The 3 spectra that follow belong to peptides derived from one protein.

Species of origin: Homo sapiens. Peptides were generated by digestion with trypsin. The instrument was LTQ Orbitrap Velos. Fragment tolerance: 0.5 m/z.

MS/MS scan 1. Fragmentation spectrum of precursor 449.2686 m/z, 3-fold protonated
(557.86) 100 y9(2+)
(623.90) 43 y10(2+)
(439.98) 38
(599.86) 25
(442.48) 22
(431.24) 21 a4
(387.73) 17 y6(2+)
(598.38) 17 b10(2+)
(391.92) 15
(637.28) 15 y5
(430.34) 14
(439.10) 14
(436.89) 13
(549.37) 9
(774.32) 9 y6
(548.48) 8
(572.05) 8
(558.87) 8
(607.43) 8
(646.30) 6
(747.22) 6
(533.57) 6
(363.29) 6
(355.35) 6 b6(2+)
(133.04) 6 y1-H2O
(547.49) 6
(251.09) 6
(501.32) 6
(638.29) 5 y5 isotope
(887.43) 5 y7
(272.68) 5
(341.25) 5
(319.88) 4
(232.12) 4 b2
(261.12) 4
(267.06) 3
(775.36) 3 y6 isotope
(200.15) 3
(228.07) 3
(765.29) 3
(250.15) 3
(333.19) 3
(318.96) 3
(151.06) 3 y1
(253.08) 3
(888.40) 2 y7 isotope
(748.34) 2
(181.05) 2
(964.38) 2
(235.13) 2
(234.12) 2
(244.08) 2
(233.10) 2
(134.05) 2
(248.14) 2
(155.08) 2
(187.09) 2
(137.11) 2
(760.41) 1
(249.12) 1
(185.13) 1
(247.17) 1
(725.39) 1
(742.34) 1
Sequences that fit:
* VK[+4.0251]NIIHEEVEK[+4.0251] (confidence 99%)

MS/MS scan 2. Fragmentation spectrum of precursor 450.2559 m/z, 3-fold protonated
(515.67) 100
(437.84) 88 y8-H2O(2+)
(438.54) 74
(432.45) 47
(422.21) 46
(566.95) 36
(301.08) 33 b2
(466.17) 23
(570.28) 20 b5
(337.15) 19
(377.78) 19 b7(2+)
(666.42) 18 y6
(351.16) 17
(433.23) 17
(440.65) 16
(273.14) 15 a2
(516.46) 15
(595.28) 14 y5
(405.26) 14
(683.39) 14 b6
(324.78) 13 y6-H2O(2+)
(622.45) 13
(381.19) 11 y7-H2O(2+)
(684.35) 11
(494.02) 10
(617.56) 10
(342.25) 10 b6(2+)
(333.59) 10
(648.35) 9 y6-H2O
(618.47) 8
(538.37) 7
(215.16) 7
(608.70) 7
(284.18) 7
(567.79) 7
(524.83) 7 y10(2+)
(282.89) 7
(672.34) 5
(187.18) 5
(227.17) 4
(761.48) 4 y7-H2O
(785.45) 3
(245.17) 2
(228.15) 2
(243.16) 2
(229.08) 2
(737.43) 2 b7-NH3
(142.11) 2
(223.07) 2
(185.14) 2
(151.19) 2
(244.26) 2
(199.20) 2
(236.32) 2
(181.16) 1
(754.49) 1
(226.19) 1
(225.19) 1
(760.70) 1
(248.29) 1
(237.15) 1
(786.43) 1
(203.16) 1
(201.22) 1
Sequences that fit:
* NWVGILATNTQK[+4.0251] (confidence 99%)

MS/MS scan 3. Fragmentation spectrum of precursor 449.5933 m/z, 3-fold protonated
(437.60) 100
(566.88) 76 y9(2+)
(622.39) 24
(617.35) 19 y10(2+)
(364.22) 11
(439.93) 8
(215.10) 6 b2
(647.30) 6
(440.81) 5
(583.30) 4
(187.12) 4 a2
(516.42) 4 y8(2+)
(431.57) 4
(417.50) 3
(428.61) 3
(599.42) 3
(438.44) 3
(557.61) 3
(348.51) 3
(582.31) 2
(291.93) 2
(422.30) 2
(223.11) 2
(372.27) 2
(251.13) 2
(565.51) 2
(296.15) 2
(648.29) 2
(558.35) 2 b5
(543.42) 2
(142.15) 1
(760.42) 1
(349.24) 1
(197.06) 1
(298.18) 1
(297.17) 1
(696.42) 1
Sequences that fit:
* LTTELIM[+15.9949]HIQK[+4.0251] (confidence 99%)

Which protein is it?
Interferon-induced GTP-binding protein Mx2 (MX2, P20592).

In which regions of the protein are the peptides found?
LTTELIMHIQK (374-384), NWVGILATNTQK (460-471), VKNIIHEEVEK (472-482).

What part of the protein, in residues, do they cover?
Sequence coverage: 34/715 residues, 5%.